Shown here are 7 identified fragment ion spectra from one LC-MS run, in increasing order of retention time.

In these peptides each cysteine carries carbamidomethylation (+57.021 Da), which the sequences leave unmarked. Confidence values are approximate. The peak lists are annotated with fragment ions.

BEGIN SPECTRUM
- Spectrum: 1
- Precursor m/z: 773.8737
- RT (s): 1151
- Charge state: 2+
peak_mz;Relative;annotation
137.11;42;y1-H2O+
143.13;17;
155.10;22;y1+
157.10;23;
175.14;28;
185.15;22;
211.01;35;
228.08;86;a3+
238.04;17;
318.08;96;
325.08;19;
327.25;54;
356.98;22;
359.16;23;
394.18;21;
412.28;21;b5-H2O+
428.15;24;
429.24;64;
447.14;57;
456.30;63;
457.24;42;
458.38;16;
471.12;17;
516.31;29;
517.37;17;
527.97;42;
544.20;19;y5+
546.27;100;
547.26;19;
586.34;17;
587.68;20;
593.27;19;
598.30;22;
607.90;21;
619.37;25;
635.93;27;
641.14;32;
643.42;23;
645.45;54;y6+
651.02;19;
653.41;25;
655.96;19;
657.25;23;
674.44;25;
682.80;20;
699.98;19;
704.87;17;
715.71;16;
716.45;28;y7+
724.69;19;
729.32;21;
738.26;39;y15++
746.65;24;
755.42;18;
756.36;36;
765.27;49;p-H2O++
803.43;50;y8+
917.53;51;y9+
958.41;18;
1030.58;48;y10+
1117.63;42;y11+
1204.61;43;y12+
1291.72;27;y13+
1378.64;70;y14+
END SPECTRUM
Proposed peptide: APSSSSLNSATSSQSK(+8) (confidence 99%)
Source protein: DnaJ homolog subfamily C member 21 (DNAJC21, Q5F1R6); Taxon: Homo sapiens

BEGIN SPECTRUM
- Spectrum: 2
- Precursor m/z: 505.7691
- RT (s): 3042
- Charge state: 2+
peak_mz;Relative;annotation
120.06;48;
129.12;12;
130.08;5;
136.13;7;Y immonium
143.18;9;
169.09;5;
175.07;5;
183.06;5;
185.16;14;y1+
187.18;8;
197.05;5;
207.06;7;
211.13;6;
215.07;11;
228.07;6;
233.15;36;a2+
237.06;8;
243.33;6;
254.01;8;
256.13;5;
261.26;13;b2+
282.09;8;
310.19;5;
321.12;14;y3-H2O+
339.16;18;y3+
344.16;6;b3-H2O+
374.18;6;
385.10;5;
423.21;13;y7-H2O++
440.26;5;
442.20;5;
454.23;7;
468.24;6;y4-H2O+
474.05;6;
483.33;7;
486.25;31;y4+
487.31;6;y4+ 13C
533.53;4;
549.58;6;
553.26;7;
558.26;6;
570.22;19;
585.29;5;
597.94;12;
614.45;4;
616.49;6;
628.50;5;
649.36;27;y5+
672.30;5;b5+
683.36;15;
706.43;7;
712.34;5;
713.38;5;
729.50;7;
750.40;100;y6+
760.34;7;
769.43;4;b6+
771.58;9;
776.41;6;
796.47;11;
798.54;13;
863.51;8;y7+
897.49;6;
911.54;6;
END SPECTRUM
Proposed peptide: FLTYFPGR(+10) (confidence 99%)

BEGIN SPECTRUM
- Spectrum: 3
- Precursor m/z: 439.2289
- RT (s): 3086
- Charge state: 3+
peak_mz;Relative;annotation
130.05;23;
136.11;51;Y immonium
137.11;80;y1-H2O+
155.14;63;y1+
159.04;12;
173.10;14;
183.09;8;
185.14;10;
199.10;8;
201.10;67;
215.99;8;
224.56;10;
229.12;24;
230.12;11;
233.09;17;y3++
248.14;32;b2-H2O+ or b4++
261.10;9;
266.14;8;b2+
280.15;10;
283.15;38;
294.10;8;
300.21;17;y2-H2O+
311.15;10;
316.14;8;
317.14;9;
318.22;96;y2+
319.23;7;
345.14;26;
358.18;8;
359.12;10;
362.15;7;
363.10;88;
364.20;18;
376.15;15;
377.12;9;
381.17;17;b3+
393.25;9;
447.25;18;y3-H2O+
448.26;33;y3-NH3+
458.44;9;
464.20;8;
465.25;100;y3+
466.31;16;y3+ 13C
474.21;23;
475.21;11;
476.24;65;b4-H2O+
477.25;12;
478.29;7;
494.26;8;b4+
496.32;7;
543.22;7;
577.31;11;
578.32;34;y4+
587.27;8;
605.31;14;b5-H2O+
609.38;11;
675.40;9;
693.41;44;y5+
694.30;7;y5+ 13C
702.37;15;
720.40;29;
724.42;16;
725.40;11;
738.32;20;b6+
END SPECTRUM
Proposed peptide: EK(+8)DLEDLFYK(+8) (confidence 99%)
Source protein: Serine/arginine-rich splicing factor 9 (SRSF9, Q13242); Taxon: Homo sapiens

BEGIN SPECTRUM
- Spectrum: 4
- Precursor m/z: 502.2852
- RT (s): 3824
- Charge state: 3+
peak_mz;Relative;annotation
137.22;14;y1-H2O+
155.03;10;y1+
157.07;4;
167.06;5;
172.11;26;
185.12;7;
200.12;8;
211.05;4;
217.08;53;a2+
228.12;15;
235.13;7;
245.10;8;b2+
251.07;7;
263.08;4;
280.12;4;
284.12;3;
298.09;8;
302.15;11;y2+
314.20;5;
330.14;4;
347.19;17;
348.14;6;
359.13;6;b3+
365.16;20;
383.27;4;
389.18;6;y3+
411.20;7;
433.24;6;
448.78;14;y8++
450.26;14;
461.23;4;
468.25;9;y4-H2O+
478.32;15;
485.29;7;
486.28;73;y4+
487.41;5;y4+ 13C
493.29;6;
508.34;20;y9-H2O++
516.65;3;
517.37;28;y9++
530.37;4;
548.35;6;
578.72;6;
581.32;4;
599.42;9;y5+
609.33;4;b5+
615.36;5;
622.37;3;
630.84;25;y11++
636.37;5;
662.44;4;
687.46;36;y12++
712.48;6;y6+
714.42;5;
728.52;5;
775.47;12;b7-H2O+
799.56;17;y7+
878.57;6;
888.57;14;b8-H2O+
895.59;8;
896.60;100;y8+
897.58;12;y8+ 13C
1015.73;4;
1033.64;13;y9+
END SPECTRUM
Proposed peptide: MLNIHPSLLPSFK(+8) (confidence 99%)
Source protein: Trifunctional purine biosynthetic protein adenosine-3 (GART, P22102); Taxon: Homo sapiens

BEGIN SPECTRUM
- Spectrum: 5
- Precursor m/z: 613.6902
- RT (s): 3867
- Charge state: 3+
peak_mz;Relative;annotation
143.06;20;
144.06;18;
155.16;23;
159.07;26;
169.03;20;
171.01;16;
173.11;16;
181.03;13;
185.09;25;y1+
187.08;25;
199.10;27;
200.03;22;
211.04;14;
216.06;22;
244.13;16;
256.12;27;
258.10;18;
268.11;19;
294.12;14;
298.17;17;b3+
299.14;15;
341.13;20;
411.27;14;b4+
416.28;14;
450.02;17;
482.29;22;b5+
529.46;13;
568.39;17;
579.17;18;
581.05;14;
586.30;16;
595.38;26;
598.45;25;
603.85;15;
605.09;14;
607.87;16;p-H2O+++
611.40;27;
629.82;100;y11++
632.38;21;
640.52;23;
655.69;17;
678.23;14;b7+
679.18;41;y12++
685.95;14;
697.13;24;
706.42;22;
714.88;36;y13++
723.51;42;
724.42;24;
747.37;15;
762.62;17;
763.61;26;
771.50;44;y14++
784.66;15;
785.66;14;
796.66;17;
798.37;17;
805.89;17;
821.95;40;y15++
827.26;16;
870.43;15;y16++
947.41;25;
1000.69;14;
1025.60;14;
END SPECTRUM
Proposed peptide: VPTLAVPAISLPDDVR(+10)R(+10) (confidence 99%)
Source protein: DNA (cytosine-5)-methyltransferase 1 (DNMT1, P26358); Taxon: Homo sapiens

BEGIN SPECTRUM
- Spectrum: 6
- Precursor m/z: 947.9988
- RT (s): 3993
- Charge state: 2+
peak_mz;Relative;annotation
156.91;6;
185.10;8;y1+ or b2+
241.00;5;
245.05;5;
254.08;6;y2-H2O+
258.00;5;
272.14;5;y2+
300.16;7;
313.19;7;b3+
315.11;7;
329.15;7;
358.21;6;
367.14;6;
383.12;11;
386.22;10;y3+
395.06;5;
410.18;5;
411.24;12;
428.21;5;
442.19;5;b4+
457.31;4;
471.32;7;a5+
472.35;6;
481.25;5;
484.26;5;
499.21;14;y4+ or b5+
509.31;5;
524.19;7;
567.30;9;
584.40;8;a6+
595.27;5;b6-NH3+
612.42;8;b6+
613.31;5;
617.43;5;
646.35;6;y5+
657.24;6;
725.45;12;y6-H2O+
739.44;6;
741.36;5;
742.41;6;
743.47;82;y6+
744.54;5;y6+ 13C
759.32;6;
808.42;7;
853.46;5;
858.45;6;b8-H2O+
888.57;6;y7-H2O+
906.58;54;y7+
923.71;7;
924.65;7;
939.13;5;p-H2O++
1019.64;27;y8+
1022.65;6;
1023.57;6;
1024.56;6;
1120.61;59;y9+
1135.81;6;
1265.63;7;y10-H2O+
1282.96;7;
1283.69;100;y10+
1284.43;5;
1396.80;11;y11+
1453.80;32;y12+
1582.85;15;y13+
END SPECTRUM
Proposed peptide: LAQEGIYTLYPFINSR(+10) (confidence 99%)
Source protein: RNA cytosine C(5)-methyltransferase NSUN2 (NSUN2, Q08J23); Taxon: Homo sapiens

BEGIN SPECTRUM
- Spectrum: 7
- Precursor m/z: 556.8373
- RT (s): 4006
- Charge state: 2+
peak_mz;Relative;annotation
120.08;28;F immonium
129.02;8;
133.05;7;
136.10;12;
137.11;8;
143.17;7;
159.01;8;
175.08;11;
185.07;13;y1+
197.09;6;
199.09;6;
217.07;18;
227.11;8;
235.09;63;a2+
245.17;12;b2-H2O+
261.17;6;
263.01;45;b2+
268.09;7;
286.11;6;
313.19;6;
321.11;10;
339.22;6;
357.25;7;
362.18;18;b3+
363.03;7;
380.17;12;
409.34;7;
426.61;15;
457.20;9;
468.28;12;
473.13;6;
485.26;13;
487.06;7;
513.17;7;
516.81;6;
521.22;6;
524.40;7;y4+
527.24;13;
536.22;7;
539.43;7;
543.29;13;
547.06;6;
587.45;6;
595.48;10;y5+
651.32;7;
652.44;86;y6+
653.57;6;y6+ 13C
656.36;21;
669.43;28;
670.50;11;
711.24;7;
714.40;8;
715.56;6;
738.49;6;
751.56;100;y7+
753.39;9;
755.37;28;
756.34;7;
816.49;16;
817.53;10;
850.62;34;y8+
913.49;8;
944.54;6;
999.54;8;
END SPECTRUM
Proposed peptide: DFVVGALILR(+10) (confidence 99%)
Source protein: Zinc finger CCHC domain-containing protein 3 (ZCCHC3, Q9NUD5); Taxon: Homo sapiens

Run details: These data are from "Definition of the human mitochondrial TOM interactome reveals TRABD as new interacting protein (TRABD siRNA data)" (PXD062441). The biological material was derived from Homo sapiens. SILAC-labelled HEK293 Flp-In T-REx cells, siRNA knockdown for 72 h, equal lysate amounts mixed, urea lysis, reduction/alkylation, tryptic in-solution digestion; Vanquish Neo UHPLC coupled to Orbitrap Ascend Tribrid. Sample conditions: strain: HEK293 Flp-In T-REx; material: whole cell lysate; medium: SILAC DMEM high glucose with 10% dialyzed FBS; time: 72 h after siRNA transfection; silac mix: TRABD siRNA versus non-targeting siRNA. Peptides were generated by digestion with trypsin. Data were collected with HCD fragmentation on Orbitrap Ascend. Fragment tolerance: 0.5 m/z.